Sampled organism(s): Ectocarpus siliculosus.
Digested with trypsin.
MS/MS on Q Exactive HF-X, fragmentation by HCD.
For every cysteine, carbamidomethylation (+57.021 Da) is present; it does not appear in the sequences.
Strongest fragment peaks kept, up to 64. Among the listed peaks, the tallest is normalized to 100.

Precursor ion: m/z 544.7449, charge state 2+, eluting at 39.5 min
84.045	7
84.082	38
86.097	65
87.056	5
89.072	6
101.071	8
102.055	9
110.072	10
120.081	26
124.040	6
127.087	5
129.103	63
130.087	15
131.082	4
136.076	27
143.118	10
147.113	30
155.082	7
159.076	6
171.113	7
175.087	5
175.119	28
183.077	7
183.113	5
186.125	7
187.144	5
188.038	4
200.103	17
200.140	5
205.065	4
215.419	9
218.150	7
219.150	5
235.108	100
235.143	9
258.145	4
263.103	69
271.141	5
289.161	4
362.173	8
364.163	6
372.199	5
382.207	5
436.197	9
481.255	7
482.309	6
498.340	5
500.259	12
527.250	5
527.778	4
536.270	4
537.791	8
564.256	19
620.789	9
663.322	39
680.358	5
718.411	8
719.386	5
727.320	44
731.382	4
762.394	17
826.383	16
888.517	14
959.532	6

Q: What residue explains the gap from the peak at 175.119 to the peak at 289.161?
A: Spacing 114.042 -> asparagine (N), residue mass 114.043.

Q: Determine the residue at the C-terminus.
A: Arginine (R)

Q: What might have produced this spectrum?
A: DFVYQM(+15.99)NR
Probability: 0.99
Other possibilities: none

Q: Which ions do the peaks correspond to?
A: 84.045 (immonium Q-NH3), 87.056 (immonium N), 101.071 (immonium Q), 120.081 (immonium F), 136.076 (immonium Y), 175.119 (y1), 235.108 (a2), 263.103 (b2), 289.161 (y2), 362.173 (b3), 364.163 (y5++), 372.199 (y3-CH4SO), 436.197 (y3), 500.259 (y4-CH4SO), 564.256 (y4), 663.322 (y5-CH4SO), 727.320 (y5), 762.394 (y6-CH4SO), 826.383 (y6)